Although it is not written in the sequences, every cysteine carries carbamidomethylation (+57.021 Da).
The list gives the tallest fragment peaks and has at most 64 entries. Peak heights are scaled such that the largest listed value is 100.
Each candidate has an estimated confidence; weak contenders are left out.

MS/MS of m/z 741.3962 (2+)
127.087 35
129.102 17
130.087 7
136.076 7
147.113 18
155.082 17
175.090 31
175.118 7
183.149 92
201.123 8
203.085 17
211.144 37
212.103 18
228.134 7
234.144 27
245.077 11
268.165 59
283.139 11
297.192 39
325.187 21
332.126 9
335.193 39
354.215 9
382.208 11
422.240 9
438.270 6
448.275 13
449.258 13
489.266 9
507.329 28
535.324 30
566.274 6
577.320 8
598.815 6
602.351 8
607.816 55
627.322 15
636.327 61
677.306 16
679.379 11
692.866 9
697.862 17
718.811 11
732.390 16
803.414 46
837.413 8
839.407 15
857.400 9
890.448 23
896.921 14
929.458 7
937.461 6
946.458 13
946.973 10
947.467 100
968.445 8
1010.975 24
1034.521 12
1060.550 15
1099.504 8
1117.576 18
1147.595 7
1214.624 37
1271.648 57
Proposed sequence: PLGPGLGSPEEITSK (prob. 0.99)
Mods: none; Calculated mass: 1480.7773 Da; Error: +0.4 ppm; Intensity explained: 73%; Bond coverage: 13 of 14; Peptide ends: one end was not made by the enzyme; Order taken from the database: P9-E10
Fragment assignments: [(127.087, "internal-GP-CO"), (129.102, "y1-H2O"), (130.087, "y1-NH3"), (147.113, "y1"), (155.082, "internal-GP"), (183.149, "a2"), (211.144, "b2"), (212.103, "internal-GPG"), (228.134, "internal-GLG"), (234.144, "y2"), (268.165, "b3"), (325.187, "internal-LGPG"), (335.193, "y3"), (422.240, "b5"), (448.275, "y4"), (507.329, "a6"), (535.324, "b6"), (577.320, "y5"), (598.815, "y12-H2O^2"), (607.816, "y12^2"), (627.322, "y13-H2O^2"), (636.327, "y13^2"), (679.379, "b8"), (692.866, "y14^2"), (732.390, "precursor-H2O^2"), (803.414, "y7"), (890.448, "y8"), (929.458, "y9-H2O"), (947.467, "y9"), (1034.521, "b11"), (1060.550, "y10"), (1117.576, "y11"), (1147.595, "b12"), (1214.624, "y12"), (1271.648, "y13")]

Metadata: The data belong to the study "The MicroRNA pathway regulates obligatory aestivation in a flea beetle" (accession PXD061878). Sample: Psylliodes chrysocephalus. Conditions of this sample: material: whole body, adult females (pool of 4). Proteolysis: trypsin. Fragment spectra were generated by HCD and measured on Q Exactive.